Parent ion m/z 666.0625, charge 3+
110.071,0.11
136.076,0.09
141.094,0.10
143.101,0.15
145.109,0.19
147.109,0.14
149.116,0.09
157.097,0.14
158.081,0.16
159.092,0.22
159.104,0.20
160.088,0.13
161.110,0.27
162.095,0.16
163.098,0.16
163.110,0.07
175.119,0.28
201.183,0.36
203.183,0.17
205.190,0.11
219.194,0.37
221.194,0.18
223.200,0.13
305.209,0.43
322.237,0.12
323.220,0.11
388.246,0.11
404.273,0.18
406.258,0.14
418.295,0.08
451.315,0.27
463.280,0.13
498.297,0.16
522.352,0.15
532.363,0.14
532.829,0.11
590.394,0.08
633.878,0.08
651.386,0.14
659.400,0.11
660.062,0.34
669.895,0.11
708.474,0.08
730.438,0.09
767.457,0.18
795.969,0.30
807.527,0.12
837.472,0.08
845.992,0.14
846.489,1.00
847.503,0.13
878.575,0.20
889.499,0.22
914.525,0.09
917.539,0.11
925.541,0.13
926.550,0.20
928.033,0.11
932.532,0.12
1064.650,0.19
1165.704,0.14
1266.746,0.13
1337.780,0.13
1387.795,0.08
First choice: [iTRAQ8plex]-TGPVATTWAVTK[iTRAQ8plex]R [0.99]
Molecular formula: C76[13C]14H150N24[15N]2O24 | Intensity explained: 32% | Protein's organism: Phaeodactylum tricornutum | Observed mass: 1995.166 Da
Peak identities: 159.092 [imm W], 175.119 [y_1], 404.273 [y_4++], 406.258 [b_1], 463.280 [b_2], 532.829 [y_6++], 590.394 [y_2-NH3], 633.878 [y_8++], 659.400 [b_4], 660.062 [prec-H2O+++], 708.474 [y_3], 730.438 [b_5], 767.457 [y_11++], 795.969 [y_12++], 807.527 [y_4], 878.575 [y_5], 914.525 [b_7-H2O], 932.532 [b_7], 1064.650 [y_6], 1165.704 [y_7], 1266.746 [y_8], 1337.780 [y_9]

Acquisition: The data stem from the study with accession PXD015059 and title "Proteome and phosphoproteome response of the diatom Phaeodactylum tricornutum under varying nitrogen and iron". The sample was sourced from Phaeodactylum tricornutum. Recorded for this sample: material: cells. The digest was prepared with trypsin. What were the spectra measured on? LTQ Orbitrap Velos.